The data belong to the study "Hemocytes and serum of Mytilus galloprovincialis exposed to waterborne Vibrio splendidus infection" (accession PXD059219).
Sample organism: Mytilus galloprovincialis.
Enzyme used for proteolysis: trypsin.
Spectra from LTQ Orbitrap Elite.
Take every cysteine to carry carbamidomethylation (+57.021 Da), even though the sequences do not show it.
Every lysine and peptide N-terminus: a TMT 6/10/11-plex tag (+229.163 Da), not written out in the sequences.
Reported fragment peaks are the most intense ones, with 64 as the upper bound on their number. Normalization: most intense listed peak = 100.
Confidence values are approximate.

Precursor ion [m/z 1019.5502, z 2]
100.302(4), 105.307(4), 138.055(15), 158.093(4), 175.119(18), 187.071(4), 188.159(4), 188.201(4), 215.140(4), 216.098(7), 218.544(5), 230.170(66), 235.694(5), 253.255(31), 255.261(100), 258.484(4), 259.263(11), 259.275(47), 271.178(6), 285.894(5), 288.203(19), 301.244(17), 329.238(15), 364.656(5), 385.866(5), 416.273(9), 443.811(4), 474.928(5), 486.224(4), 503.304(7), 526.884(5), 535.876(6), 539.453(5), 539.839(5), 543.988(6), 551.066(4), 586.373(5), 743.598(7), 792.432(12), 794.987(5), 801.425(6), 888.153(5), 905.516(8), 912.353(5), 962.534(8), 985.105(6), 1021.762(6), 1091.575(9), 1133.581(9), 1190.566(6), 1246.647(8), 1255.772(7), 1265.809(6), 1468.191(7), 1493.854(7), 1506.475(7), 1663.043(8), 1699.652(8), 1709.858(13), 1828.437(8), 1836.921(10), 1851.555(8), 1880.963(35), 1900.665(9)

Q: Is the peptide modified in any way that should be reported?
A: No reportable modification.

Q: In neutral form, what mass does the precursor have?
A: Evaluating 2 × (m/z − 1.00728) gives 2037.086 Da.

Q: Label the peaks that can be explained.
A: 175.119 -> y1 +R, 288.203 -> y2 +L, 1133.581 -> y10, 1709.858 -> y16, 329.238 -> b1 +V, 416.273 -> b2 +S, 503.304 -> b3 +S, 792.432 -> b6 +TST, 905.516 -> b7 +L, 962.534 -> b8 +G, 1091.575 -> b9 +E, 158.093 -> y1-NH3, 271.178 -> y2-NH3, 301.244 -> a1, 230.170 -> tag ion

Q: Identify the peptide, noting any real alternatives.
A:
* VSSTSTLGESQTITELR (prob. 0.99)

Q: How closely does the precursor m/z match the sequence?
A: Theoretical m/z 1019.5469; mass error +3.2 ppm.